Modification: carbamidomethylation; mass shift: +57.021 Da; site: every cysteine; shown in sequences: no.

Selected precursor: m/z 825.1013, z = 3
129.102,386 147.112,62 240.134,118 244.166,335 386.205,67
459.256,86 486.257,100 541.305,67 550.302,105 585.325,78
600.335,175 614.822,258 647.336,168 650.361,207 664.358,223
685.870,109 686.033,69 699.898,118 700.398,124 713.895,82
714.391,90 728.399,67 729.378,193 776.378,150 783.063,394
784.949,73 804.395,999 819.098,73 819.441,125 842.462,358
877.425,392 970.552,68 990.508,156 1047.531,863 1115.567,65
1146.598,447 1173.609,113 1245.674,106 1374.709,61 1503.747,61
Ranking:
1. KEQTIEIKEEVVGLTETSSQPK (99%)
PTMs: none
Elemental formula: C106H181N27O40
Calculated mass: 2472.2959 Da
Mass error: -5.6 ppm
Matched intensity: 67%
Bond coverage: 16 of 21
Protein: B-lymphocyte antigen CD20 (MS4A1, P11836)
Interpreted peaks: 147.112 -> y1, 244.166 -> y2, 459.256 -> y4, 647.336 -> y6, 776.378 -> y7, 877.425 -> y8, 990.508 -> y9, 1047.531 -> y10, 1146.598 -> y11, 1245.674 -> y12, 1374.709 -> y13, 1503.747 -> y14, 386.205 -> b3, 600.335 -> b5, 729.378 -> b6, 842.462 -> b7, 970.552 -> b8, 550.302 -> b9++, 614.822 -> b10++, 664.358 -> b11++, 713.895 -> b12++, 1115.567 -> b20++, 129.102 -> y1-H2O, 240.134 -> b2-H2O, 819.098 -> p-H2O+++, 486.257 -> int. KEEV, 714.391 -> b12++ iso1

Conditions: The material is from Homo sapiens. The sample was digested using trypsin. The fragmentation method was HCD.